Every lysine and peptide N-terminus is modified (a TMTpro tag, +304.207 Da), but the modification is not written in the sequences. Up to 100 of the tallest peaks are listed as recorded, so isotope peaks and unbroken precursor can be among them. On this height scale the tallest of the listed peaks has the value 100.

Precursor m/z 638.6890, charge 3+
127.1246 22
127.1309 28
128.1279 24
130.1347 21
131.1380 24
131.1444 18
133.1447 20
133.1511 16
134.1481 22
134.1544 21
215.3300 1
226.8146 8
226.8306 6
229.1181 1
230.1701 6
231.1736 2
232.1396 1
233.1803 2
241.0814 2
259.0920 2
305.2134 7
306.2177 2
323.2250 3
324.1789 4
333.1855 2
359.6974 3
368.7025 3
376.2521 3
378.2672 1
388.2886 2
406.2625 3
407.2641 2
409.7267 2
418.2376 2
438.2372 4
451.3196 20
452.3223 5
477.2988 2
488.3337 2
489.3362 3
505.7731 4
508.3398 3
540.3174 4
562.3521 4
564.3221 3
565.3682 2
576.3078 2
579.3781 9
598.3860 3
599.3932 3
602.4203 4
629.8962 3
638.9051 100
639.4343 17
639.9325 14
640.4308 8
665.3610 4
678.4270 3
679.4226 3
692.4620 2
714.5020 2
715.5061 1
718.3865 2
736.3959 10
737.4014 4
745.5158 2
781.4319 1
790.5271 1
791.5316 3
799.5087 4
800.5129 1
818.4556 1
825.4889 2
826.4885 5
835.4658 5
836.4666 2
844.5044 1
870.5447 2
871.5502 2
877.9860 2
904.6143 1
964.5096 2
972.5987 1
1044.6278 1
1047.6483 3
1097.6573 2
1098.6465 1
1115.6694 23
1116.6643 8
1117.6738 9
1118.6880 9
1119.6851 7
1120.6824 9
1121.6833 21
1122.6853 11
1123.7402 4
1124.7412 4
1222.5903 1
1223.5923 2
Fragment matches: 127.1246 = reporter, 127.1309 = reporter, 128.1279 = reporter, 130.1347 = reporter, 131.1380 = reporter, 131.1444 = reporter, 133.1447 = reporter, 133.1511 = reporter, 134.1481 = reporter, 134.1544 = reporter, 305.2134 = cleaved tag, 306.2177 = cleaved tag isotope, 451.3196 = y1, 452.3223 = y1 isotope, 562.3521 = y2-NH3, 579.3781 = y2, 665.3610 = b3, 692.4620 = y3, 718.3865 = b4-H2O, 736.3959 = b4, 737.4014 = b4 isotope, 835.4658 = b5, 836.4666 = b5 isotope, 964.5096 = b6, 1222.5903 = b8
Suggested sequence: MQTAVEEEIQK (0.99)
Mods: only the fixed ones
Calculated mass: 1913.0425 Da
Intensity explained: 43%
Backbone bonds with an ion: 7 of 10
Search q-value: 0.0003
Protein's organism: Bdellovibrio bacteriovorus

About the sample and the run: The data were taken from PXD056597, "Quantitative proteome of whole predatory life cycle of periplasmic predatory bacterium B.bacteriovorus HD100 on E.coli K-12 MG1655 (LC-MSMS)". The specimen is from Bdellovibrio bacteriovorus HD100. Conditions of this sample: strain: HD100 and K-12 MG1655; material: cell pellet; genotype: wild type; medium: Ca/HEPES buffer. The peptides result from digestion with trypsin. Spectra from Orbitrap Fusion Lumos.